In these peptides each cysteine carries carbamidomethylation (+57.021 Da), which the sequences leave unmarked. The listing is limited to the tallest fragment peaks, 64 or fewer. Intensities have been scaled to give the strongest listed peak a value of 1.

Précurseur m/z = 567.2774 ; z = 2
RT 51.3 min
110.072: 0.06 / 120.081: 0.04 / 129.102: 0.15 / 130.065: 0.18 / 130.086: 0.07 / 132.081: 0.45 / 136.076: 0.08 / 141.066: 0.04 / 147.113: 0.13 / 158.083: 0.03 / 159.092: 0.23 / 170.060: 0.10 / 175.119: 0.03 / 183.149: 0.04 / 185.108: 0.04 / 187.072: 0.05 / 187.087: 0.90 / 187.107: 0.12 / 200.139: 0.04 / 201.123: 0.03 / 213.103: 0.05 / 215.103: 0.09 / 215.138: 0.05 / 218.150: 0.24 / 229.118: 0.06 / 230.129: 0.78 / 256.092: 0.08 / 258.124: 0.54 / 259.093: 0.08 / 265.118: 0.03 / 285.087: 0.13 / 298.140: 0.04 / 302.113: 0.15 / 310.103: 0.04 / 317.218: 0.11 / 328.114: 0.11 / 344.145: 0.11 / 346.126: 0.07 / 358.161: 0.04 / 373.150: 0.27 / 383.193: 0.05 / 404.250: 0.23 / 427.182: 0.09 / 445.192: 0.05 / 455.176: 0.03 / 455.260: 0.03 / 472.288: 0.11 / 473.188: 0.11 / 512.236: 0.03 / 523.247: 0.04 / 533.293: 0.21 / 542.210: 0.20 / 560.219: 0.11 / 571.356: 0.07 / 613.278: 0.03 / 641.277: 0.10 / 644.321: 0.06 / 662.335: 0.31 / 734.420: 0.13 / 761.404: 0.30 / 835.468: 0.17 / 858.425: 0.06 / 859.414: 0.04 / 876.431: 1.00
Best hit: AWDVEESVAK (99%)
Mass error: +0.2 ppm; Matched intensity: 61%; Stretches of unproven order: A1-W2
Matched peaks:
110.072: 0.06 "?" / 120.081: 0.04 "?" / 129.102: 0.15 "y1-H2O" / 130.065: 0.18 "?" / 130.086: 0.07 "y1-NH3" / 132.081: 0.45 "?" / 136.076: 0.08 "?" / 141.066: 0.04 "?" / 147.113: 0.13 "y1" / 158.083: 0.03 "?" / 159.092: 0.23 "immonium W" / 170.060: 0.10 "?" / 175.119: 0.03 "?" / 183.149: 0.04 "?" / 185.108: 0.04 "?" / 187.072: 0.05 "?" / 187.087: 0.90 "?" / 187.107: 0.12 "int(SV)" / 200.139: 0.04 "y2-H2O" / 201.123: 0.03 "y2-NH3" / 213.103: 0.05 "?" / 215.103: 0.09 "int(DV)" / 215.138: 0.05 "?" / 218.150: 0.24 "y2" / 229.118: 0.06 "int(VE)" / 230.129: 0.78 "a2" / 256.092: 0.08 "?" / 258.124: 0.54 "b2" / 259.093: 0.08 "int(EE)" / 265.118: 0.03 "?" / 285.087: 0.13 "?" / 298.140: 0.04 "?" / 302.113: 0.15 "int(WD)" / 310.103: 0.04 "?" / 317.218: 0.11 "y3" / 328.114: 0.11 "int(EES-H2O)" / 344.145: 0.11 "int(DVE)" / 346.126: 0.07 "int(EES)" / 358.161: 0.04 "int(VEE)" / 373.150: 0.27 "b3" / 383.193: 0.05 "?" / 404.250: 0.23 "y4" / 427.182: 0.09 "?" / 445.192: 0.05 "int(VEES)" / 455.176: 0.03 "?" / 455.260: 0.03 "?" / 472.288: 0.11 "?" / 473.188: 0.11 "int(DVEE)" / 512.236: 0.03 "?" / 523.247: 0.04 "y9-NH3²⁺" / 533.293: 0.21 "y5" / 542.210: 0.20 "?" / 560.219: 0.11 "?" / 571.356: 0.07 "?" / 613.278: 0.03 "?" / 641.277: 0.10 "?" / 644.321: 0.06 "y6-H2O" / 662.335: 0.31 "y6" / 734.420: 0.13 "?" / 761.404: 0.30 "y7" / 835.468: 0.17 "?" / 858.425: 0.06 "y8-H2O" / 859.414: 0.04 "?" / 876.431: 1.00 "y8"

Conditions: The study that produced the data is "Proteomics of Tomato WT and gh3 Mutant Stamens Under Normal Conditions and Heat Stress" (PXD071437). The sample under study is from Solanum lycopersicum. Digest: trypsin. Instrument of acquisition: Q Exactive.